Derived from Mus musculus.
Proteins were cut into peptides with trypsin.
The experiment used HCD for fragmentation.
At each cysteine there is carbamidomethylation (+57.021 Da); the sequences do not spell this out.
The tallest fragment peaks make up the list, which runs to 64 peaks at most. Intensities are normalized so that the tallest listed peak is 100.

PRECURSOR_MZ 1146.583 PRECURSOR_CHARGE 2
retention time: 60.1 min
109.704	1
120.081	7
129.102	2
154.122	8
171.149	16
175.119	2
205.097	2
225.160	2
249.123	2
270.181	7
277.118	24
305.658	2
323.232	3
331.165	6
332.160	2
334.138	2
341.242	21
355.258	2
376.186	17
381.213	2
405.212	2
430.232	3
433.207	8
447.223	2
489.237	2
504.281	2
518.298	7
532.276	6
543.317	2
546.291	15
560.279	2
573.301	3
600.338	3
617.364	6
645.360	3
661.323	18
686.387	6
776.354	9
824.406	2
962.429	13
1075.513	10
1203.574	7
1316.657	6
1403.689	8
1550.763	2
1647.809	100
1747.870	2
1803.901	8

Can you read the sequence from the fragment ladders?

Neutral mass 2291.151 Da (precursor m/z 1146.583, 2+).

Reading from the C-terminal end, the y series starts at water plus a proton (19.018):
y1 175.119: +156.101 = R
y? 489.237: +314.118 = a gap consistent with Q + W
y? 560.279: +71.042 = A
y? 661.323: +101.044 = T
y? 776.354: +115.031 = D
y? 962.429: +186.075 = W
y? 1075.513: +113.084 = L/I
y? 1203.574: +128.061 = Q
y? 1316.657: +113.083 = L/I
y? 1403.689: +87.032 = S
y? 1550.763: +147.074 = F
y? 1647.809: +97.046 = P
The last y ion falls 644.35 short of MH+, which corresponds to a gap of unknown composition

b series from the N-terminal end, starting value H+ (1.007):
b2 277.118: +276.111 = a gap consistent with E + F
b3 376.186: +99.068 = V
b5 546.291: +170.105 = a gap consistent with A + V, or G + L/I
b6 645.360: +99.069 = V

From these steps alone: {276.111}V{170.105}VPFSLQLWDTA{314.118}R. Leu and Ile weigh the same, so both are written L.

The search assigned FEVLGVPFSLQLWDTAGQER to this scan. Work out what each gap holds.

FE accounts for the 276.111 gap (calc. 276.111).
LG accounts for the 170.105 gap (calc. 170.106).
GQE accounts for the 314.118 gap (calc. 314.123).
The whole peptide comes to 2291.159 Da, against 2291.151 measured.

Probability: 0.99
Annotation:
120.08: F immonium
175.12: y1
249.12: a2
270.18: VLG internal
277.12: b2
332.16: PFS internal
376.19: b3
489.24: y4
518.30: a5
546.29: b5
560.28: y5
573.30: PFSLQ internal
617.36: a6
645.36: b6
661.32: y6
686.39: PFSLQL internal
776.35: y7
824.41: y14 2+
962.43: y8
1075.51: y9
1203.57: y10
1316.66: y11
1403.69: y12
1550.76: y13
1647.81: y14